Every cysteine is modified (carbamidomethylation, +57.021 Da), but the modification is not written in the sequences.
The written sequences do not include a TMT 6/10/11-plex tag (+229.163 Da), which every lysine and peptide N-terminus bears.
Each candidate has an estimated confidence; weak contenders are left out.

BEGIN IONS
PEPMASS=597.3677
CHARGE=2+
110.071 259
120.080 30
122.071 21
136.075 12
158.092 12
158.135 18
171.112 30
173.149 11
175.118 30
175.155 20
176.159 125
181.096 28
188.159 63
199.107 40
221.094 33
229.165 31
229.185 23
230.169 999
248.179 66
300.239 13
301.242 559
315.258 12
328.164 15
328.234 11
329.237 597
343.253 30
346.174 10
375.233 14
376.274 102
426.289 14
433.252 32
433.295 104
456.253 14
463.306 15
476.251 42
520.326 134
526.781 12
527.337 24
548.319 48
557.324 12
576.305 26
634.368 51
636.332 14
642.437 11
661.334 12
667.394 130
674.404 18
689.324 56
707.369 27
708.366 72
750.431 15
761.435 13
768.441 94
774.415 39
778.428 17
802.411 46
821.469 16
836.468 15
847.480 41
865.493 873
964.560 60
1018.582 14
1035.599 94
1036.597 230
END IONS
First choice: VPTFSGK
Assignment confidence: 99%
Elemental formula: C50[13C]8H94N10[15N]2O14
Precursor mass error: -1.1 ppm
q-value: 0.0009
Order taken from the database: none
Peak labels: 230.17 (whole tag); 865.49 (y(6)); 329.24 (b(1)); 301.24 (a(1)); 520.33 (y(3)); 667.39 (y(4)); 433.30 (y(2)); 376.27 (y(1)); 768.44 (y(5)); 847.48 (y(6)-H2O); 199.11 (internal-PT); 433.25 (y(6)^2); 171.11 (internal-PT-CO); 120.08 (imm F); 181.10 (internal-PT-H2O); 527.34 (b(3)); 674.40 (b(4)); 328.16 (internal-PTF-H2O); 750.43 (y(5)-H2O); 426.29 (b(2)); 761.44 (b(5)); 346.17 (internal-PTF)

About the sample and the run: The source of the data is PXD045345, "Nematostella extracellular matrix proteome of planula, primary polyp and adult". The sample under study is from Nematostella vectensis. Experimental condition: material: decellularized mesoglea (extracellular matrix). Proteolysis was carried out with trypsin. Data acquired on Q Exactive.